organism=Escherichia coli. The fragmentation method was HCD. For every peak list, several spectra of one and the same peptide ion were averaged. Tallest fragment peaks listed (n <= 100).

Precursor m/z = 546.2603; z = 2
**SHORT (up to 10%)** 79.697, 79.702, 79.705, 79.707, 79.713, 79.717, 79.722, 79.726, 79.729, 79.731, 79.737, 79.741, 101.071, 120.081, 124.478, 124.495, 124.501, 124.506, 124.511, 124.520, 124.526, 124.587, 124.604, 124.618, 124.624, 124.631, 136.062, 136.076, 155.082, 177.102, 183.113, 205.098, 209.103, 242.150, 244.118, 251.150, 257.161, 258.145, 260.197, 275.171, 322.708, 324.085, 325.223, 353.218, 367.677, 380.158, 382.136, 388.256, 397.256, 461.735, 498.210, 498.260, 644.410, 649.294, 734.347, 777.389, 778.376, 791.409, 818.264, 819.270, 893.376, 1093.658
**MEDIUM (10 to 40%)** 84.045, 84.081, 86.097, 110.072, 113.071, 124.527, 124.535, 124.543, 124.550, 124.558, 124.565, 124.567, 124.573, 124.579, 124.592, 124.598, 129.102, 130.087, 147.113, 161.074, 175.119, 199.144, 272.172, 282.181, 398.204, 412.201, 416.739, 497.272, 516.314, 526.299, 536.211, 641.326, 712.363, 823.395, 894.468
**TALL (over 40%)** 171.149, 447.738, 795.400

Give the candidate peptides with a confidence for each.
1. VVT(ph)ADEHLK 99%

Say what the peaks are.
84.05: imm(E-H2O) | 84.08: imm(K-NH3) | 86.10: imm(L/I) | 110.07: imm(H) | 129.10: y1-H2O | 130.09: y1-NH3 | 147.11: y1 | 171.15: a2 | 199.14: b2 | 251.15: int(HL) | 260.20: y2 | 282.18: b3-H3PO4 | 353.22: b4-H3PO4 | 367.68: b7-H3PO4 2+ | 380.16: b3 | 382.14: int(DEH) | 397.26: y3 | 398.20: y7-H3PO4 2+ | 447.74: y8-H3PO4 2+ | 497.27: precursor-H3PO4 2+ | 526.30: y4 | 641.33: y5 | 712.36: y6 | 734.35: b7-H3PO4 | 795.40: y7-H3PO4 | 893.38: y7 | 894.47: y8-H3PO4

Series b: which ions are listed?
b2 and b3.